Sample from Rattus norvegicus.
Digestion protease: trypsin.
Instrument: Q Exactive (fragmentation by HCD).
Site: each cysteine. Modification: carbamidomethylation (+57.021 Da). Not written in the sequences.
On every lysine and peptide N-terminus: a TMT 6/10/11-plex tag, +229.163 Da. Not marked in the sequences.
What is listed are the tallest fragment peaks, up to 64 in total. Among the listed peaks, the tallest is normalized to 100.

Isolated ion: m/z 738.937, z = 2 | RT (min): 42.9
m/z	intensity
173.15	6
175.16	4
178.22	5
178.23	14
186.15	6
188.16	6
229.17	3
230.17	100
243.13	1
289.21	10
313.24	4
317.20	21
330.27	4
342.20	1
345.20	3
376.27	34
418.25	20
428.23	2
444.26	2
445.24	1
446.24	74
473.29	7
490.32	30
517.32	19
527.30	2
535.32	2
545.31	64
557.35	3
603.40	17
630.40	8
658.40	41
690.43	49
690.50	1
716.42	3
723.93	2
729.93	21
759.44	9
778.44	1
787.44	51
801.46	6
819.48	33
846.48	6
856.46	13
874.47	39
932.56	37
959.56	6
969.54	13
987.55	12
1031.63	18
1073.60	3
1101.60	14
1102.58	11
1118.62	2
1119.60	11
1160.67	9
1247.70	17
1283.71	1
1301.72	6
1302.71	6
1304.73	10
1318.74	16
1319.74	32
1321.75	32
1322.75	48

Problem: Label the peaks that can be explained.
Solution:
230.17  intact tag
446.24  b2
545.31  b3
787.44  b5
690.43  y4
658.40  b4
874.47  b6
932.56  y6
376.27  y1
819.48  y5
490.32  y2
729.93  p-H2O 2+
317.20  b1
418.25  a2
517.32  a3
1031.63  y7
603.40  y3
1101.60  b8
856.46  b6-H2O
969.54  b7-H2O
987.55  b7
289.21  a1
1160.67  y8
759.44  a5
630.40  a4
473.29  y2-NH3
801.46  y5-H2O
959.56  a7
846.48  a6
1073.60  a8
527.30  b3-H2O
428.23  b2-H2O
342.20  int(EVL)
243.13  int(LE)

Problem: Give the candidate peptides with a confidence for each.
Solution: SEVLESLNK (99%)

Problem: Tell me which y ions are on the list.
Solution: y1, y2, y3, y4, y5, y6, y7 and y8.